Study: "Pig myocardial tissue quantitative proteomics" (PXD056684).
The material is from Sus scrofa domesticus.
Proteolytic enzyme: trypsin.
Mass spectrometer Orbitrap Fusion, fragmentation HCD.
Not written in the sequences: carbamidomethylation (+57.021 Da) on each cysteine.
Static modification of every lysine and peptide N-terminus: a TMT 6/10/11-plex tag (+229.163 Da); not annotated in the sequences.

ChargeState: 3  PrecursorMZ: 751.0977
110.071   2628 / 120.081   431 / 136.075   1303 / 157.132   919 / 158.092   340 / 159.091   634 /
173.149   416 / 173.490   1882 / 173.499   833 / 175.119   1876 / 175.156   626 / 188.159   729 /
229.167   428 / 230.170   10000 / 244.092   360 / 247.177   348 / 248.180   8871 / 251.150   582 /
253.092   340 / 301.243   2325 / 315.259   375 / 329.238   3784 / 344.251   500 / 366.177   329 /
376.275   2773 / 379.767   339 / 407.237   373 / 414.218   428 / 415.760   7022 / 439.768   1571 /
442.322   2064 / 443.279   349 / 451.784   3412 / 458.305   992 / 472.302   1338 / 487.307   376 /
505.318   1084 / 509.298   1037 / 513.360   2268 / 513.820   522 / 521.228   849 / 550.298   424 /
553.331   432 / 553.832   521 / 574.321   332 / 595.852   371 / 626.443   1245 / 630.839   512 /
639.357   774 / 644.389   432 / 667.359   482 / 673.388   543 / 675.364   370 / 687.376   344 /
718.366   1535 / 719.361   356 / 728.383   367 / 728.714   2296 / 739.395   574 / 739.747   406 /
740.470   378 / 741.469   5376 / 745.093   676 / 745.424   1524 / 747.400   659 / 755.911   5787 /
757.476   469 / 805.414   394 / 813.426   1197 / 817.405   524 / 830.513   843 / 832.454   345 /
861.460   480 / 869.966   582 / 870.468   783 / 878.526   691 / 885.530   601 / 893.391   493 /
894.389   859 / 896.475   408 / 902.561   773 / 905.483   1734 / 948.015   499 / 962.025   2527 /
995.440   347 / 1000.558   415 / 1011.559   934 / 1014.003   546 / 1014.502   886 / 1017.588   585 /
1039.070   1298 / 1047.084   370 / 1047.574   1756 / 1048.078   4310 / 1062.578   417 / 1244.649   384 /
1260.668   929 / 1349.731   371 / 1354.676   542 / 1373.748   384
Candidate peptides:
1. VLAIDHLNEDQLREK: 99%
Mass error: -1.1 ppm
Share of listed intensity explained: 54%
Source protein: Troponin T, cardiac muscle (Tnnt2, H8WGD3)
Protein's organism: Sus scrofa
Annotation: 376.275 = y_1, 505.318 = y_2, 902.561 = y_5, 451.784 = y_5++, 1017.588 = y_6, 509.298 = y_6++, 1260.668 = y_8, 630.839 = y_8++, 1373.748 = y_9, 687.376 = y_9++, 755.911 = y_10++, 813.426 = y_11++, 869.966 = y_12++, 905.483 = y_13++, 962.025 = y_14++, 329.238 = b_1, 442.322 = b_2, 513.360 = b_3, 626.443 = b_4, 741.469 = b_5, 878.526 = b_6, 439.768 = b_6++, 553.331 = b_8++, 1349.731 = b_10, 675.364 = b_10++, 739.395 = b_11++, 487.307 = y_2-H2O, 644.389 = y_3-NH3, 757.476 = y_4-NH3, 885.530 = y_5-NH3, 1000.558 = y_6-NH3, 747.400 = y_10-NH3++, 861.460 = y_12-NH3++, 896.475 = y_13-H2O++, 301.243 = a_1, 745.093 = precursor-H2O+++, 745.424 = precursor-NH3+++, 244.092 = internal NE, 251.150 = internal HL, 253.092 = internal DH, 366.177 = internal IDH, 110.071 = immonium H, 230.170 = whole tag, 553.832 = b_8++ 13C, 870.468 = y_12++ 13C